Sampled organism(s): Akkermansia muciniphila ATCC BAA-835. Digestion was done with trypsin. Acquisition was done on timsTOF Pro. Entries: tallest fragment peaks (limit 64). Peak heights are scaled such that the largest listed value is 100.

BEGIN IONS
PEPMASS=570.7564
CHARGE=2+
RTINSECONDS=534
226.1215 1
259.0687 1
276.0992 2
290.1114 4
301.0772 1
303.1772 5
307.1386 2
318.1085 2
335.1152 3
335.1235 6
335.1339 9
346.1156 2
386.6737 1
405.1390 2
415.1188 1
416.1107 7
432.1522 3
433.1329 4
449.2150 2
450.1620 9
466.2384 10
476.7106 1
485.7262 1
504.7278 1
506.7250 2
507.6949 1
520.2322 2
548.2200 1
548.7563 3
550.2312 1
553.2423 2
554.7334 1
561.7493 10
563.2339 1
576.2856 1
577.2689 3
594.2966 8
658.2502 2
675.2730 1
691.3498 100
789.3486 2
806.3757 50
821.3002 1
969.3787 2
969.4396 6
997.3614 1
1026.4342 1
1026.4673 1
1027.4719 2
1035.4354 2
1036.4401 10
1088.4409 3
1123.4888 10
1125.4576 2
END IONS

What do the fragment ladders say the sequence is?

In neutral form, the 2+ precursor at m/z 570.7564 has a mass of 1139.498 Da.

Here is the y series, read from the C-terminus and starting from water plus a proton (19.018):
y? 303.1772: +284.1594 = tentatively Q + R, order unknown
y? 466.2384: +163.0612 = Y
y? 594.2966: +128.0582 = Q
y? 691.3498: +97.0532 = P
y? 806.3757: +115.0259 = D
y? 969.4396: +163.0639 = Y
y? 1026.4673: +57.0277 = G
Step from the last y ion to MH+: 114.04 = N

From a start of one proton (1.007), the b ions read from the N-terminal end:
b? 335.1339: +334.1266 = an open gap
b? 450.1620: +115.0281 = D
b? 675.2730: +225.1110 = tentatively P + Q, order unknown

These singly charged ions give only part of the sequence: NGYDPQY[284.1594 Da].

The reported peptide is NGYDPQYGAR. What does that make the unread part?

284.1594: GAR, 284.160 by calculation
Total: 1139.500 Da calculated, 1139.498 Da from the precursor.

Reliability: 0.99
Interpreted peaks: y3 = 303.1772 | y4 = 466.2384 | y5 = 594.2966 | y6 = 691.3498 | y7 = 806.3757 | y8 = 969.4396 | y9 = 1026.4673 | b3 = 335.1339 | b4 = 450.1620 | b6 = 675.2730 | y4-NH3 = 449.2150 | y5-NH3 = 577.2689 | y7-NH3 = 789.3486 | y8-NH3 2+ = 476.7106 | y9-H2O 2+ = 504.7278 | b3-NH3 = 318.1085 | b4-H2O = 432.1522 | b4-NH3 = 433.1329 | b6-NH3 = 658.2502 | b7-NH3 = 821.3002 | a3 = 307.1386 | parent-H2O 2+ = 561.7493